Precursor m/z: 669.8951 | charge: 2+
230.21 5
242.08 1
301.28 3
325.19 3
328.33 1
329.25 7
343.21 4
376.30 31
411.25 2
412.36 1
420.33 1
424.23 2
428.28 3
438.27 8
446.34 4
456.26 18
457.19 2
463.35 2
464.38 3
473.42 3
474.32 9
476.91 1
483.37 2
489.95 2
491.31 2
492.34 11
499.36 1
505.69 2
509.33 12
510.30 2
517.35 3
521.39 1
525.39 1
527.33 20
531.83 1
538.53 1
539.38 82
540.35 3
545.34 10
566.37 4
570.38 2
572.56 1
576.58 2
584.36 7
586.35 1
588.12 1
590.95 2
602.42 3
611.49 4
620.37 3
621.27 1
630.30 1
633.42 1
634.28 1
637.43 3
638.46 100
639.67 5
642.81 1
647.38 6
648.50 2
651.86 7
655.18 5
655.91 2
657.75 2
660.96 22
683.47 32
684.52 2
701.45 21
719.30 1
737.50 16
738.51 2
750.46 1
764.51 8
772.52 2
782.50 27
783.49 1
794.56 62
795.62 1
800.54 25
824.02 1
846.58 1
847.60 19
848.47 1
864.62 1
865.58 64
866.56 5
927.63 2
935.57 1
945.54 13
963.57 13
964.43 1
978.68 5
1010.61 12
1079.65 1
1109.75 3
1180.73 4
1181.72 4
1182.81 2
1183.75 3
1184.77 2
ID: TGTTIAGVVYK[TMT6plex] 0.99
PTMs: a TMT 6/10/11-plex tag on K11 | Theoretical neutral mass: 1337.7758 Da | Precursor mass error: -0.1 ppm | Explained intensity: 77% | Bond coverage: 8 of 10 | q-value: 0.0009 | Precursor neutral mass: 1337.776 Da | Stretches of unproven order: T1-G2
Marked peaks: 343.21 is b4-H2O+, 376.30 is y1+, 446.34 is a5+, 456.26 is b5-H2O+, 457.19 is b5-H2O+ isotope, 474.32 is b5+, 517.35 is a6+, 527.33 is b6-H2O+, 539.38 is y2+, 545.34 is b6+, 584.36 is b7-H2O+, 602.42 is b7+, 620.37 is y3-H2O+, 621.27 is y3-H2O+ isotope, 638.46 is y3+, 660.96 is prec-H2O++, 683.47 is b8-H2O+, 684.52 is b8-H2O+ isotope, 701.45 is b8+, 737.50 is y4+, 738.51 is y4+ isotope, 772.52 is a9+, 782.50 is b9-H2O+, 783.49 is b9-H2O+ isotope, 794.56 is y5+, 795.62 is y5+ isotope, 800.54 is b9+, 847.60 is y6-H2O+, 848.47 is y6-H2O+ isotope, 865.58 is y6+, 866.56 is y6+ isotope, 945.54 is b10-H2O+, 963.57 is b10+, 964.43 is b10+ isotope, 978.68 is y7+, 1180.73 is y9+

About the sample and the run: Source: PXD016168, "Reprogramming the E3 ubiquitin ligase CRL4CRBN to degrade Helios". Derived from Homo sapiens. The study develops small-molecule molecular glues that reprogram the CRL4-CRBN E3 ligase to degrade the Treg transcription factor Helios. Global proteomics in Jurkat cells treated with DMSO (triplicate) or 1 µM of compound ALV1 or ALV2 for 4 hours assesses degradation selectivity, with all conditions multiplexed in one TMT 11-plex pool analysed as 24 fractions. Sample details: run type: fraction series; strain: Jurkat; material: cells; health: T-cell acute lymphoblastic leukemia cell line; time: 4 hours; tmt channels: vehicle (DMSO) x3, ALV1 1 µM, ALV2 1 µM; fraction: 24. Digestion: trypsin. Setup: Orbitrap Fusion Lumos, CID. Fragment tolerance: 0.5 m/z.